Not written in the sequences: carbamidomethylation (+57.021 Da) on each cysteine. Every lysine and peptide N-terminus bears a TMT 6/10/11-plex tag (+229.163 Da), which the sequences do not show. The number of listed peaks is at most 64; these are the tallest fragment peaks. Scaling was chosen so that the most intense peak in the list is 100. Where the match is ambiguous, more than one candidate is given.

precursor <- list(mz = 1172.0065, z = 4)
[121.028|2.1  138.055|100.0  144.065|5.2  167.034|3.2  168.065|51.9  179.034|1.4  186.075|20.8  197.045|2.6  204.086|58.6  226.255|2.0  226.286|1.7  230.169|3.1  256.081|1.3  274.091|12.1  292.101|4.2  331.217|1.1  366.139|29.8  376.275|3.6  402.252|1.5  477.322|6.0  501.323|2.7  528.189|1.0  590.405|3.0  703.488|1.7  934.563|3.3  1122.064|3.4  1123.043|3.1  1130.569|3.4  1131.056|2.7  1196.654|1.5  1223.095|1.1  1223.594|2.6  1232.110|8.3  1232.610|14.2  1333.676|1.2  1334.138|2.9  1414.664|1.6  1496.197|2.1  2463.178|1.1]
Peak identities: HexNAc fragment oxonium (138.055) | HexNAc fragment oxonium (144.065) | HexNAc-2H2O oxonium (168.065) | HexNAc-H2O oxonium (186.075) | HexNAc oxonium (204.086) | cleaved tag (230.169) | NeuAc-H2O oxonium (274.091) | NeuAc oxonium (292.101) | b1 (331.217) | HexHexNAc oxonium (366.139) | y1 (376.275) | b2 (402.252) | y2 (477.322) | b3 (501.323) | Hex2HexNAc oxonium (528.189) | y3 (590.405) | y4 (703.488) | y6 (934.563) | Y0++ (1130.569) | y8 (1196.654) | Y1++ (1232.110) | Y1++ isotope (1232.610) | Y3++ (1414.664) | Y1 (2463.178)
ID: TAVNCSSDFDACLITK carrying about 2425 Da of N-glycan of unsettled composition
ID confidence: 0.90
Alternative assignments: -
Precursor neutral mass: 4683.997 Da

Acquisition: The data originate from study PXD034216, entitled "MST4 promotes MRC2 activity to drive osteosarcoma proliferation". The sample analysed here came from Homo sapiens. The digesting enzyme was trypsin. Precursors were fragmented using HCD; instrument: Orbitrap Fusion.